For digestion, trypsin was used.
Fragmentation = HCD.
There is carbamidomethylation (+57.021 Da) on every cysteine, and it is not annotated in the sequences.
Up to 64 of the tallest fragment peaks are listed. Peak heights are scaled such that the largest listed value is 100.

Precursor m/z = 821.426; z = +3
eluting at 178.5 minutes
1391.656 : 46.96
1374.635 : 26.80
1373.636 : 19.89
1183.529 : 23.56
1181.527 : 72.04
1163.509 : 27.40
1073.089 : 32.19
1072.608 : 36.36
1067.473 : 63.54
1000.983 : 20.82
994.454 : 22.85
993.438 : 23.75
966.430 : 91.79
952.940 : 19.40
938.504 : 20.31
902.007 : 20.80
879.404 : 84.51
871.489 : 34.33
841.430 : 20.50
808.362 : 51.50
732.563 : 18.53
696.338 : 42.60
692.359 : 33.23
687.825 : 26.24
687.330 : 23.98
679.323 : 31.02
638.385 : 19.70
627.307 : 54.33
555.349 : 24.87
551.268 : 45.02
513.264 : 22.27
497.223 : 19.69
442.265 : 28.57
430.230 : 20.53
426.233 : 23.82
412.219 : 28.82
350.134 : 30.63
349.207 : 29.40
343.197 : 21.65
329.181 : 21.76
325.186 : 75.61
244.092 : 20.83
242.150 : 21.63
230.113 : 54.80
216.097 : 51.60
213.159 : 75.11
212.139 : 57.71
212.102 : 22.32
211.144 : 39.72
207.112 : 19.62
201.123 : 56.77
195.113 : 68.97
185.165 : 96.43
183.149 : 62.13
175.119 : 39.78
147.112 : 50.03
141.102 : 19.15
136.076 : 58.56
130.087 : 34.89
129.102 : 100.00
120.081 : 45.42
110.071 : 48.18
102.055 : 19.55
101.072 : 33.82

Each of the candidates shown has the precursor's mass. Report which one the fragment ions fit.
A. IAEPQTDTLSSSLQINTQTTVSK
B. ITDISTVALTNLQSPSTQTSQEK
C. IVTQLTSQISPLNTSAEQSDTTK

C fits best.

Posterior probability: 0.99
Fragment annotation: immonium Q 101.07, immonium E 102.06, y(1)-H2O 129.10, y(1)-NH3 130.09, y(1) 147.11, int(PL-CO) 183.15, a(2) 185.17, int(VT) 201.12, int(PL) 211.14, int(TQ-H2O) 212.10, b(2) 213.16, int(SQ) 216.10, int(TQ) 230.11, int(QL) 242.15, int(PLN) 325.19, int(VTQ) 329.18, int(TQL) 343.20, y(3) 349.21, int(SPLN) 412.22, int(QISP) 426.23, int(QLTS) 430.23, b(4) 442.27, int(PLNTS) 513.26, y(5) 551.27, b(5) 555.35, b(6)-H2O 638.39, y(6) 679.32, y(13)-H2O(2+) 687.33, y(13)-NH3(2+) 687.83, y(13)(2+) 696.34, y(7) 808.36, b(8) 871.49, y(8) 879.40, y(9) 966.43, y(10) 1067.47, y(11)-H2O 1163.51, y(11) 1181.53, y(13)-H2O 1373.64, y(13)-NH3 1374.64, y(13) 1391.66